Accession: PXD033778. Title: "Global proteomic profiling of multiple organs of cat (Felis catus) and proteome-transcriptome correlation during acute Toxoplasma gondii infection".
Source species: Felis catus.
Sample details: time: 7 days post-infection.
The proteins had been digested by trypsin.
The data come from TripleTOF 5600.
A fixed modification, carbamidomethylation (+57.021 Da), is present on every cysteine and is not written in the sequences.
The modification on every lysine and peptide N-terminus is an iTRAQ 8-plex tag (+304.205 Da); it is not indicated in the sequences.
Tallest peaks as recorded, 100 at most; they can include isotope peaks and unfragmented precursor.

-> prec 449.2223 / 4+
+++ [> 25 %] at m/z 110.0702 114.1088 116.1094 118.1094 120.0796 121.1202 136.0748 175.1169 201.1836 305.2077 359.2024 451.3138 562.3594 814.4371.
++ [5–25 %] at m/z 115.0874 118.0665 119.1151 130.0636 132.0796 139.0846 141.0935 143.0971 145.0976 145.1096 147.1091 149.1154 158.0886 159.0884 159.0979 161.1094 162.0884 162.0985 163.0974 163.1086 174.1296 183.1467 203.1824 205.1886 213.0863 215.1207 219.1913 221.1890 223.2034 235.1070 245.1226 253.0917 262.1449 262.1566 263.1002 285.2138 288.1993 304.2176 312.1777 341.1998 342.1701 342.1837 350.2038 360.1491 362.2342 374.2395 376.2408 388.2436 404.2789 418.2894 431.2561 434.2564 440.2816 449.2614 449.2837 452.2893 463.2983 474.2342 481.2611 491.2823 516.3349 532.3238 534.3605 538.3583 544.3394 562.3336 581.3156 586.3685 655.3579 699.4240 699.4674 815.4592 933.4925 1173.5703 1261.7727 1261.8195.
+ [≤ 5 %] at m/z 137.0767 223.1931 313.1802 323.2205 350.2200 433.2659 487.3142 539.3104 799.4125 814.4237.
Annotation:
110.07 H immonium
114.11 reporter
116.11 reporter
118.11 reporter
119.12 reporter
121.12 reporter
175.12 y1+
245.12 y2-NH3+
341.20 y3-H2O+
342.18 y3-NH3+
350.20 b4++
359.20 y3+
360.15 y6-NH3++
362.23 b1+
431.26 b2-H2O+
474.23 y4+
481.26 b6++
534.36 a3+
544.34 b3-H2O+
562.36 b3+
814.44 b5+
1173.57 b8+
Best candidate: GSIHDFPDFDPSR - near certain
Chemical formula: C73[13C]7H116N21[15N]O25; Error: -4.8 ppm; Share of listed intensity explained: 40%; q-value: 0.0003; Protein: Annexin (ANXA6, A0ABI7Y8N5); Species: Felis catus; Order not shown by the fragments: S2-I3, P7-D8, P11-S12